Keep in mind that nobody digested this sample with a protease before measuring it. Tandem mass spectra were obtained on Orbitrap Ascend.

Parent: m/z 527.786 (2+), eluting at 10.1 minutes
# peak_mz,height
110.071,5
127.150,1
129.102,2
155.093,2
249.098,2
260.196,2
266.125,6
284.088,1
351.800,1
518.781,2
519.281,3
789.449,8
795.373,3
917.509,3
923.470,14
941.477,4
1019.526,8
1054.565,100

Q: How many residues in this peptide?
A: The peptide has 10 residues.

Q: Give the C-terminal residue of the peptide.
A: Leucine or isoleucine (L/I).

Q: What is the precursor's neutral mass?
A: Result 1053.557 Da; calc: (m/z − 1.00728) × 2.

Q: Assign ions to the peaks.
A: {"y_2 +KL": 260.20, "y_5 +GSD": 519.28, "y_8 +AKA": 789.45, "y_9 +Q": 917.51, "b_2 +HQ": 266.13, "b_8": 795.37, "b_9 +K": 923.47, "b_2-NH3": 249.10, "p-H2O^2": 518.78, "p": 1054.57, "immonium H": 110.07}

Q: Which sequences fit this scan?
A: HQAKAGSDKL
Reliability: 0.99
Could also be: none

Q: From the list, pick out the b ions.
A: b2, b8 and b9.

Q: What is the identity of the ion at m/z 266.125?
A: At m/z 266.125 the ion is b_2, which denotes the first 2 residues (HQ), charge 1+.

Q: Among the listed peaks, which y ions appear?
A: y2, y5, y8 and y9.

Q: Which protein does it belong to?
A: Ubiquitin carboxyl-terminal hydrolase 3 (USP3, Q9Y6I4), residues 511 to 520.